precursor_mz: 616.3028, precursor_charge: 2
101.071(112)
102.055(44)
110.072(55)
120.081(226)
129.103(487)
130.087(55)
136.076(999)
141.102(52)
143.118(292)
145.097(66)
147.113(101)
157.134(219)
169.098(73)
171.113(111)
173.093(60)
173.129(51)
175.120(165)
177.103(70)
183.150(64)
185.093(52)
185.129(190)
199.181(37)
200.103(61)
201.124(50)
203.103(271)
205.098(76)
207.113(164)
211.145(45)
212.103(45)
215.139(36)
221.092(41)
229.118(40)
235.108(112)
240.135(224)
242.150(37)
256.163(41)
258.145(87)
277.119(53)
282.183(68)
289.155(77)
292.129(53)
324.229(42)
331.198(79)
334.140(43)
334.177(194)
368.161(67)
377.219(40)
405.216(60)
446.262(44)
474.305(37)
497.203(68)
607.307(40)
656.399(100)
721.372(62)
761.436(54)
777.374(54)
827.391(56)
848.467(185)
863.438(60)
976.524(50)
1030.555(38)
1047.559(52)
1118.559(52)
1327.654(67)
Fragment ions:
203.103  y2 +PS
331.198  y3 +K
607.307  y5 +FE
827.391  y7 +YG
171.113  b2 +GI
334.177  b3 +Y
405.216  b4 +A
185.093  y2-H2O
143.118  a2
377.219  a4
292.129  AYG internal
334.140  GFE internal
368.161  YGF internal
497.203  YGFE internal
102.055  E immonium
120.081  F immonium
136.076  Y immonium
Candidate peptides:
1) GIYAYGFEKPS	99%
Modifications: none | Elemental formula: C59H82N12O17 | Precursor mass error: -0.8 ppm | Share of listed intensity explained: 40% | Bonds covered: 6 of 10 | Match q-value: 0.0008 | Specificity: one end was not made by the enzyme | Residues whose order the peaks leave open: G1-I2, Y5-G6, F7-E8, P10-S11

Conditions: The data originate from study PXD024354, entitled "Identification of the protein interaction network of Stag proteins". The biological material was derived from Homo sapiens. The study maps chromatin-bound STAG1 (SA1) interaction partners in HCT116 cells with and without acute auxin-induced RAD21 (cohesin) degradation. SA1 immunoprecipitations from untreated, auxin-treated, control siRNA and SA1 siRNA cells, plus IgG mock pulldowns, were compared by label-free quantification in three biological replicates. The sample: strain: HCT116 RAD21-mAID-mClover OsTIR1; material: chromatin-bound protein immunoprecipitate. enzyme=trypsin. The data come from Q Exactive. The peak lists were processed by MaxQuant, which moves fragments of known charge to their 1+ m/z.